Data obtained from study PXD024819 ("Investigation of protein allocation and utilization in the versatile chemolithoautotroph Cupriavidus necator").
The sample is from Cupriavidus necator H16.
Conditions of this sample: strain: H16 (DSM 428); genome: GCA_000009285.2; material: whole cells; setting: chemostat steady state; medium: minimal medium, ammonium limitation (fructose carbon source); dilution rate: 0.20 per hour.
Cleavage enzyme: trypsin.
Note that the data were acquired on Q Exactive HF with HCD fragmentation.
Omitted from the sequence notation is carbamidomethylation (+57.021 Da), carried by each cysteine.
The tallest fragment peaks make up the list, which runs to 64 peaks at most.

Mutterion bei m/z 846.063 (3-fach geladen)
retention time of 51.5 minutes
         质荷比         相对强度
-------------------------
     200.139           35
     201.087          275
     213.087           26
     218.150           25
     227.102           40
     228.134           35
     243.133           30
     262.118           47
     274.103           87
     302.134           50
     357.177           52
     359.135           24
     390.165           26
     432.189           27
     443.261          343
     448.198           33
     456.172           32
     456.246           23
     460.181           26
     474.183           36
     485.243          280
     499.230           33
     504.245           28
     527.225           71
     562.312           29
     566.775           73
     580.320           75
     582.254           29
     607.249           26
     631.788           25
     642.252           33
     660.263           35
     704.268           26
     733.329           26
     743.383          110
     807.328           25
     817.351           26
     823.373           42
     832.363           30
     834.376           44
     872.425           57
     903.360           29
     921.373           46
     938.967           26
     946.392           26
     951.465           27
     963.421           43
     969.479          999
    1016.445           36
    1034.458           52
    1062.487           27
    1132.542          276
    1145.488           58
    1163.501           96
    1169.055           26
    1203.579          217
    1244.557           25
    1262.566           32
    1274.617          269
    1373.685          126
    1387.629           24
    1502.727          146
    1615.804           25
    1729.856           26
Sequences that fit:
1) AETGDWFNIEVAAYPEYHPQAK | 99%
Molecular formula: C117H162N28O36 | Explained intensity: 90% | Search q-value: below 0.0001 | Protein's organism: Cupriavidus necator | Neutral mass: 2535.167 Da | Residues the ladder does not order: A1-E2, G4-D5, P19-Q20, A21-K22
Matched peaks:
y2	218.150
y4	443.261
y5	580.320
y6	743.383
y7	872.425
y8	969.479
y8++	485.243
y9	1132.542
y9++	566.775
y10	1203.579
y11	1274.617
y12	1373.685
y13	1502.727
y14	1615.804
y15	1729.856
y16++	938.967
b2	201.087
b3	302.134
b5	474.183
b6	660.263
b7	807.328
b8	921.373
b9	1034.458
b10	1163.501
b11	1262.566
y2-H2O	200.139
y8-H2O	951.465
b5-H2O	456.172
b6-H2O	642.252
b8-H2O	903.360
b9-H2O	1016.445
b10-H2O	1145.488
b11-H2O	1244.557
b13-NH3	1387.629
internal PE	227.102
internal NI	228.134
internal IE	243.133
internal FN	262.118
internal TGD	274.103
internal NIE	357.177
internal GDW	359.135
internal YPE	390.165
internal WFN	448.198
internal NIEV	456.246
internal TGDW	460.181
internal FNIE	504.245
internal PEYH	527.225